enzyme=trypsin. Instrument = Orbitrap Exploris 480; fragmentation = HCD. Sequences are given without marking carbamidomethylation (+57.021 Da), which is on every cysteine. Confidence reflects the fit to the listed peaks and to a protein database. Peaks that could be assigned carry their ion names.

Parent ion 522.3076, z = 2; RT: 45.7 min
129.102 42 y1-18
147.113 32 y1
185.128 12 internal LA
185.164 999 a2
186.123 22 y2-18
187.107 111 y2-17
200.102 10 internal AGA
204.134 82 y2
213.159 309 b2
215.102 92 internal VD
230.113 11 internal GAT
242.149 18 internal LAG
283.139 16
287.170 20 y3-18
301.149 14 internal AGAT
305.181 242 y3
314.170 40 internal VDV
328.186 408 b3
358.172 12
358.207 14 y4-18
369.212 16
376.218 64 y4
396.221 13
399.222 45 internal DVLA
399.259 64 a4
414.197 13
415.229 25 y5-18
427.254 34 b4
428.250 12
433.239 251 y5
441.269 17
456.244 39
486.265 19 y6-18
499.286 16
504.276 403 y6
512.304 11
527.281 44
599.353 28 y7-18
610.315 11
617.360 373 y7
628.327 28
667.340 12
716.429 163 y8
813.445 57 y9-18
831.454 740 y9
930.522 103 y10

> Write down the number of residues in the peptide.
11 residues.

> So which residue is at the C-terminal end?
K (lysine).

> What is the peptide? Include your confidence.
LVDVLAGATGK [very high, 99%]

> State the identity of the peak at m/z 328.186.
That peak, m/z 328.186, is b3: the first 3 residues (LVD), charge 1+.

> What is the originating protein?
BnaC05g29980D protein (BnaC05g29980D, A0A078HIJ9, Brassica napus), residues 203 to 213; the same sequence is also encoded elsewhere (other genes: 4).

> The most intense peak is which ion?
Ion: a2. m/z: 185.164. Corresponds to the first 2 residues (LV), charge 1+, minus CO.

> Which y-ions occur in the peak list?
y1, y2, y3, y4, y5, y6, y7, y8, y9 and y10.